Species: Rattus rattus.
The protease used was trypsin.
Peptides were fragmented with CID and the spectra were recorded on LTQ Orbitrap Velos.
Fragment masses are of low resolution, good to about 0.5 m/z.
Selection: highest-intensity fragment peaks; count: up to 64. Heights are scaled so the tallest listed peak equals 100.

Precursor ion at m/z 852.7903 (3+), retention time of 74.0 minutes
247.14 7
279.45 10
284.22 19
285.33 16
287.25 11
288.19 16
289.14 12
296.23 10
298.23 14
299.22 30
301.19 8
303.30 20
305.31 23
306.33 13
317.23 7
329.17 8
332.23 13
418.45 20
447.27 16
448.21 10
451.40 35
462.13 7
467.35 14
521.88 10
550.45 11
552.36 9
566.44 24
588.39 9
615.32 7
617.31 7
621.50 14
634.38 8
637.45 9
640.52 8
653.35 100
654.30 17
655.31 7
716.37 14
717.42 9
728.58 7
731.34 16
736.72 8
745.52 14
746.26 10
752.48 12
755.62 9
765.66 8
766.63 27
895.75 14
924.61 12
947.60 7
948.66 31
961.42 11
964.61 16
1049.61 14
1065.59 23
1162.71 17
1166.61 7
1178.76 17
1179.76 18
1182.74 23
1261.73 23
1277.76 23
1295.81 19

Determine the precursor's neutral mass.
Using (m/z − 1.00728) × 3, the mass is 2555.349 Da.

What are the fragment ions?
y1 +K[iTRAQ8plex]	451.40
y2 +V	550.45
y3 +S	637.45
y4 +D	752.48
y6 +DP	964.61
y7 +W[Dioxidation]	1182.74
y8 +I	1295.81
y14^2+	948.66
b1 +[iTRAQ8plex]-I	418.45
b8	1049.61
b9 +L	1162.71
b10 +V	1261.73
y6-NH3	947.60
y8-H2O	1277.76
y10-H2O^2+	745.52

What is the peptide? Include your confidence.
- [iTRAQ8plex]-ISVGSDADLVIW[Dioxidation]DPDSVK[iTRAQ8plex], very likely, 90%

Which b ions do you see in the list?
b1, b8, b9 and b10.